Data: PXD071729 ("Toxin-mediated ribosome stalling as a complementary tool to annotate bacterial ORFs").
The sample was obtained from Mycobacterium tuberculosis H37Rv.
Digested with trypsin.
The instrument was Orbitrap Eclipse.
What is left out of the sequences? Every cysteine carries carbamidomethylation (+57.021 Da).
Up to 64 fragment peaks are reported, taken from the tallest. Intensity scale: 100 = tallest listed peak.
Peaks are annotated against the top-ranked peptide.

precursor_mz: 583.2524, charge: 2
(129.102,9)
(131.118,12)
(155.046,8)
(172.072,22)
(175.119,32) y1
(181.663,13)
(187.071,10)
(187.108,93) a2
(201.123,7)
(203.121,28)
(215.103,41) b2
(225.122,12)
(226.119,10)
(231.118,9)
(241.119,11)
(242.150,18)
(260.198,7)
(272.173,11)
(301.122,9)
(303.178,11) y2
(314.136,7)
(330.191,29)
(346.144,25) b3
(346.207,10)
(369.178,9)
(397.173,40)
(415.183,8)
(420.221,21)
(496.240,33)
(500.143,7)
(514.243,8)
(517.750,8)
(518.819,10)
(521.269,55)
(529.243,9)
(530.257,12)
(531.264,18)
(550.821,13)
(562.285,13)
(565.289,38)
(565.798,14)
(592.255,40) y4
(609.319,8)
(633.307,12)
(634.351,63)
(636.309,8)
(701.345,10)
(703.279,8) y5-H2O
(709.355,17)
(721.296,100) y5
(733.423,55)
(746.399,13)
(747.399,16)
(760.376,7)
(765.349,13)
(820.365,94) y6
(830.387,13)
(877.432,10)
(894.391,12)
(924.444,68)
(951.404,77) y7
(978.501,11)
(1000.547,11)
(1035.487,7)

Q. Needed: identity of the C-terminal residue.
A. It is arginine (R).

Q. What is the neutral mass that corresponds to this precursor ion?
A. A neutral mass of 1164.490 Da follows from (m/z − 1.00728) × 2.

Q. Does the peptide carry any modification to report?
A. No, none.

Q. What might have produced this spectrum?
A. DVMVECEQR (99%)

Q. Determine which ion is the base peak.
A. m/z 721.296 is due to y5, that is, the last 5 residues (ECEQR), charge 1+.

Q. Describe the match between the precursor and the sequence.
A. Taking 583.2524 as the calculated m/z, the error equals -0.1 ppm.